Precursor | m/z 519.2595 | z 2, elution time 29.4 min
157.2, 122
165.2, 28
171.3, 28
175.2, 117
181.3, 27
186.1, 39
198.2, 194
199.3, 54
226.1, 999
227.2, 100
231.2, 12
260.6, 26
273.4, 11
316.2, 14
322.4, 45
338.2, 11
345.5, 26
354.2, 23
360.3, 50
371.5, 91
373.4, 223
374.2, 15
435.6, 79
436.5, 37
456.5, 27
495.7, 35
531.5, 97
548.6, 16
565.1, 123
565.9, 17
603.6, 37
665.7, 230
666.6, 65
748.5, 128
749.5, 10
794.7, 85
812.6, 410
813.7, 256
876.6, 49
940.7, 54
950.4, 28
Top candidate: PQFTELM(ox)R
Conf.: 0.99
Runners-up: none in contention
Modified residues: oxidation on M7
Formula: C45H72N12O14S
Theoretical neutral mass: 1036.5012 Da
Error: +3.2 ppm
Backbone bonds with an ion: 6 of 7
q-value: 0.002
Specificity: one end was not made by the enzyme
Order not shown by the fragments: T4-E5
What each peak is: 175.2 y1 | 322.4 y2 | 435.6 y3 | 665.7 y5 | 812.6 y6 | 940.7 y7 | 226.1 b2 | 373.4 b3 | 603.6 b5 | 157.2 y1-H2O | 794.7 y6-H2O | 456.5 b4-H2O | 198.2 a2 | 345.5 a3 | 374.2 b3 iso1 | 666.6 y5 iso1 | 813.7 y6 iso1

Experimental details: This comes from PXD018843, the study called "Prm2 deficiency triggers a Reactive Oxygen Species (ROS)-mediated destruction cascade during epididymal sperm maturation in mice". The sample was obtained from Mus musculus. Proteolysis was carried out with trypsin. Data were collected with CID fragmentation on LTQ Orbitrap Elite. Expect fragment mass errors of up to 0.5 m/z.